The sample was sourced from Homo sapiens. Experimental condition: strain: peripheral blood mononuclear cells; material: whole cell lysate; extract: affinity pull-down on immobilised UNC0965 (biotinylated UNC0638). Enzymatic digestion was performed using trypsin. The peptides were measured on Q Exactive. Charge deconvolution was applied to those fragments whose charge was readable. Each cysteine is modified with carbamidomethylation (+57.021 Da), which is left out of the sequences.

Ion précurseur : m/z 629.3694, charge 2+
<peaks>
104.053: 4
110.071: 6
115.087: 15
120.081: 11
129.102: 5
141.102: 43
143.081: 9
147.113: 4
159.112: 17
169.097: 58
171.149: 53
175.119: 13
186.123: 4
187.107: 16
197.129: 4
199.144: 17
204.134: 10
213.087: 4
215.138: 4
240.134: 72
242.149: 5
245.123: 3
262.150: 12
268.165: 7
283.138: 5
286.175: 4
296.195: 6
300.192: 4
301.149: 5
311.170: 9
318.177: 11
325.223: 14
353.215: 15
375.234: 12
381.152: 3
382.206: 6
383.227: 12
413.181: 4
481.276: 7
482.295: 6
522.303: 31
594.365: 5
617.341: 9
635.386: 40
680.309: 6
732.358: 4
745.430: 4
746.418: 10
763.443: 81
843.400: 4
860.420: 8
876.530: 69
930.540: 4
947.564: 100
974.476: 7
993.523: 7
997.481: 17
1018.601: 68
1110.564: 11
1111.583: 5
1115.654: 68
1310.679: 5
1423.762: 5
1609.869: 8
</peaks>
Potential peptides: {"AAPAALQLFLSR": "99%"}
Mods: none | Calculated mass: 1256.7241 Da | Share of listed intensity explained: 70% | Bond coverage: 10 of 11 | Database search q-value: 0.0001 | Protein's organism: Homo sapiens | Precursor neutral mass: 1256.724 Da
Assignments:
<peaks>
104.053: 4 "unknown"
110.071: 6 "unknown"
115.087: 15 "a2"
120.081: 11 "imm(F)"
129.102: 5 "unknown"
141.102: 43 "internal-AP-CO"
143.081: 9 "b2"
147.113: 4 "unknown"
159.112: 17 "unknown"
169.097: 58 "internal-AP"
171.149: 53 "unknown"
175.119: 13 "y1"
186.123: 4 "unknown"
187.107: 16 "unknown"
197.129: 4 "unknown"
199.144: 17 "unknown"
204.134: 10 "unknown"
213.087: 4 "unknown"
215.138: 4 "unknown"
240.134: 72 "b3"
242.149: 5 "internal-LQ"
245.123: 3 "y2-NH3"
262.150: 12 "y2"
268.165: 7 "unknown"
283.138: 5 "unknown"
286.175: 4 "unknown"
296.195: 6 "unknown"
300.192: 4 "unknown"
301.149: 5 "unknown"
311.170: 9 "b4"
318.177: 11 "unknown"
325.223: 14 "unknown"
353.215: 15 "internal-PAAL"
375.234: 12 "y3"
381.152: 3 "unknown"
382.206: 6 "b5"
383.227: 12 "unknown"
413.181: 4 "unknown"
481.276: 7 "internal-PAALQ"
482.295: 6 "unknown"
522.303: 31 "y4"
594.365: 5 "unknown"
617.341: 9 "unknown"
635.386: 40 "y5"
680.309: 6 "unknown"
732.358: 4 "unknown"
745.430: 4 "y6-H2O"
746.418: 10 "y6-NH3"
763.443: 81 "y6"
843.400: 4 "unknown"
860.420: 8 "unknown"
876.530: 69 "y7"
930.540: 4 "y8-NH3"
947.564: 100 "y8"
974.476: 7 "unknown"
993.523: 7 "unknown"
997.481: 17 "unknown"
1018.601: 68 "y9"
1110.564: 11 "unknown"
1111.583: 5 "unknown"
1115.654: 68 "y10"
1310.679: 5 "unknown"
1423.762: 5 "unknown"
1609.869: 8 "unknown"
</peaks>